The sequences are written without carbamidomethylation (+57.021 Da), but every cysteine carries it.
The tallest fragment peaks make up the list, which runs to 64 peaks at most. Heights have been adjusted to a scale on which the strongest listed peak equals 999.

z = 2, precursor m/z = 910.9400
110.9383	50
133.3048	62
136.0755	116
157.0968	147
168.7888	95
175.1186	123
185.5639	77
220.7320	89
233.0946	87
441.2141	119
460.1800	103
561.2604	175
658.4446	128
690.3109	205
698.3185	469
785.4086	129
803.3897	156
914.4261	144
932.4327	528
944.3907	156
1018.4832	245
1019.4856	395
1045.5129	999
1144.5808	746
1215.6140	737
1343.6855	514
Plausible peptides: {"TMSSAQAVLELEEQER": "99%"}
Modifications: none
Elemental formula: C74H125N21O30S
Source protein: RIB43A-like with coiled-coils protein 1 (RIBC1, Q8N443)
Organism: Homo sapiens
Measured neutral mass: 1819.865 Da
Order not fixed by the main ion series: T1-M2, S3-A5, L11-E12, E13-E15
Peak assignments: 175.1186 y_1, 233.0946 b_2, 460.1800 b_5-H2O, 561.2604 y_4, 803.3897 y_6, 914.4261 y_7-H2O, 932.4327 y_7, 1018.4832 b_10, 1045.5129 y_8, 1144.5808 y_9, 1215.6140 y_10, 1343.6855 y_11

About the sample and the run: Organism of origin: Homo sapiens. Acquired with HCD fragmentation.